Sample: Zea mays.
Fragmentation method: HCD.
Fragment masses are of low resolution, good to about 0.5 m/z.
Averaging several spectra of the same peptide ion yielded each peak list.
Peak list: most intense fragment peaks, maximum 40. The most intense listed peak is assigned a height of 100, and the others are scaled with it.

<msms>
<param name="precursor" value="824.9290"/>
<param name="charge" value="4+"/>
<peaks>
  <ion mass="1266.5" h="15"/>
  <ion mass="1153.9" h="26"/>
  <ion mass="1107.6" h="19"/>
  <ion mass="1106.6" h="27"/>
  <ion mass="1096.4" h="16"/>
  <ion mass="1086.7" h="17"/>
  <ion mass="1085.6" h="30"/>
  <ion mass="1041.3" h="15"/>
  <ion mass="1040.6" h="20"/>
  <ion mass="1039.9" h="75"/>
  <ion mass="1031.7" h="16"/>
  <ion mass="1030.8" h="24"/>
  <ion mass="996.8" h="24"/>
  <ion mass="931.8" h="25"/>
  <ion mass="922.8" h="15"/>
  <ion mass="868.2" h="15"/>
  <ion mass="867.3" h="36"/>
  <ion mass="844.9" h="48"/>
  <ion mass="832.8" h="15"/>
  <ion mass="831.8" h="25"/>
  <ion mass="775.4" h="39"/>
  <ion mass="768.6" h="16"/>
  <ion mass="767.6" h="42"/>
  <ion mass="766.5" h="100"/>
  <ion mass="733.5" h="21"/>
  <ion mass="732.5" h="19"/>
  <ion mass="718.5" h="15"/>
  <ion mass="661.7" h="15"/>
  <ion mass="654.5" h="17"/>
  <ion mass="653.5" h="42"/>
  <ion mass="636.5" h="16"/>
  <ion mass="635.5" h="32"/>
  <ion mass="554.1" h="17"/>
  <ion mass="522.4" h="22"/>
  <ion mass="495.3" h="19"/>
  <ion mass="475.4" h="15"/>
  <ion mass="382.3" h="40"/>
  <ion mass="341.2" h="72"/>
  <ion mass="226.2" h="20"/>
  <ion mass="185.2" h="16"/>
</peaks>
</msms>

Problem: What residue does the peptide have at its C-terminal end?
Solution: Lysine [K].

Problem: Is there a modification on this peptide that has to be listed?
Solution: No modification to report.

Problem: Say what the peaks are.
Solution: 475.4: y4, 732.5: y7 +GTV, 1085.6: y10 +SEH, 661.7: y12^2+ +HV, 831.8: y15^2+ +ILN, 867.3: y16^2+ +A, 1039.9: y19^2+ +SEE, 1096.4: y20^2+ +I, 1153.9: y21^2+ +D, 1266.5: y23^2+ +PQ, 844.9: y23^3+, 382.3: b3 +MIH, 495.3: b4 +I, 653.5: b6 +SA, 766.5: b7 +L, 554.1: b10^2+ +PQD, 1030.8: y19-H2O^2+, 635.5: b6-H2O, 718.5: b13^2+ or y13^2+, 922.8: y17-H2O^2+ or b17-H2O^2+, 931.8: y17^2+ or b17^2+, 1106.6: b10 or b20^2+, 636.5: b6-H2O M+1, 654.5: b6 M+1, 767.6: b7 M+1, 1086.7: y10 M+1

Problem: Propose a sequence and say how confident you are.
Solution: MIHISALPQDISEEAILNHVSEHGTVLNTK
Confidence: near certain, 99%